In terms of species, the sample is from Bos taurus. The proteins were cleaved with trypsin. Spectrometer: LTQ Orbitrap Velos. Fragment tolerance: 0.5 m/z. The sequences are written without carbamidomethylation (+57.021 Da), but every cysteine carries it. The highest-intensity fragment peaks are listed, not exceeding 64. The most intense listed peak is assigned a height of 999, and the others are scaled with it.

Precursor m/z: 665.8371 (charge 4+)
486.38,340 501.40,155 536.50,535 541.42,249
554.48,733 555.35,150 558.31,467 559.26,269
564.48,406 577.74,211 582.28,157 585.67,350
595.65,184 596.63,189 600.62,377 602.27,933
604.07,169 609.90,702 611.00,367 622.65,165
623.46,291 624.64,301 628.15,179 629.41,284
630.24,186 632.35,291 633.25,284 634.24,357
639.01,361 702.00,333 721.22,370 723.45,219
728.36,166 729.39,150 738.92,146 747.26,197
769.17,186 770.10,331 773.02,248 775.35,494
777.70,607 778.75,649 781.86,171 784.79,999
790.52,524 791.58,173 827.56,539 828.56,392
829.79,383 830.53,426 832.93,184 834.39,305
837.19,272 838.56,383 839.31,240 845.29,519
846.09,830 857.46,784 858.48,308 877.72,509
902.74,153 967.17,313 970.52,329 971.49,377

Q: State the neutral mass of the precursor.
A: The m/z less the proton mass (1.00728), all multiplied by 4, is 2659.319 Da.

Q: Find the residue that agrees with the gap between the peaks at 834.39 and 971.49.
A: Gap: 137.10 | Match: histidine (H) | Residue mass: 137.06

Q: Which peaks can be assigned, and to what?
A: 632.35 = y5; 747.26 = y6; 834.39 = y7; 971.49 = y8; 721.22 = y12++; 777.70 = y13++; 902.74 = y15++; 967.17 = y16++; 558.31 = b5; 629.41 = b6; 728.36 = b7; 857.46 = b8; 970.52 = b9; 554.48 = b10++; 781.86 = b14++; 858.48 = b8 isotope

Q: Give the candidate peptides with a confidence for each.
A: RTANDAVELHIKNVQHSDQGHYK
Confidence in the match: 0.99

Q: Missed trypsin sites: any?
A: 2 in total, after R1 and K12.